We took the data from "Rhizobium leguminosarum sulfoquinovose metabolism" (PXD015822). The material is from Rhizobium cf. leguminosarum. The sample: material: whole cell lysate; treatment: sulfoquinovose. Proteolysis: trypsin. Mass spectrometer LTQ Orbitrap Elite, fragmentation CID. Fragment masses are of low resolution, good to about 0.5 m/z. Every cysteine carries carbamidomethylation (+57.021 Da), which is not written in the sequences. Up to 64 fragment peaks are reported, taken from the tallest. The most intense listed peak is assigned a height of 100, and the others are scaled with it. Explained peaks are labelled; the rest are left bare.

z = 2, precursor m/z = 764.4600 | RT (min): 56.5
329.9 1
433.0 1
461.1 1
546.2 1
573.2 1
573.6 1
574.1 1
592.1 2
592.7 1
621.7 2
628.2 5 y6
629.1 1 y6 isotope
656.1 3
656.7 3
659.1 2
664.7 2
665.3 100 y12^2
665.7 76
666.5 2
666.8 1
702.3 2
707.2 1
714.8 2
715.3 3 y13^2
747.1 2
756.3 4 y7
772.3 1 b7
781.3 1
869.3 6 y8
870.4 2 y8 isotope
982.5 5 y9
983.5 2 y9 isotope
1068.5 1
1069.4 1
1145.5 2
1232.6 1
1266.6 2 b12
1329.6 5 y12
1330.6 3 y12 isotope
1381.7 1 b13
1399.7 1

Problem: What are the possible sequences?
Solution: VVPSYLLKPVAVDK
How sure: 99%

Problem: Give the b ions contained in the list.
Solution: b7, b12 and b13.

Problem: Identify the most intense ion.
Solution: The ion y12^2 accounts for m/z 665.3: the last 12 residues (PSYLLKPVAVDK), charge 2+.

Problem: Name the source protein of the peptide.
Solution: Multiple sugar-binding periplasmic receptor ChvE (chvE, A0A2K9Z6H7, Rhizobium leguminosarum), residues 322 to 335 (other genes whose proteins hold it: 3).

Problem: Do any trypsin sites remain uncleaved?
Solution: The peptide contains none.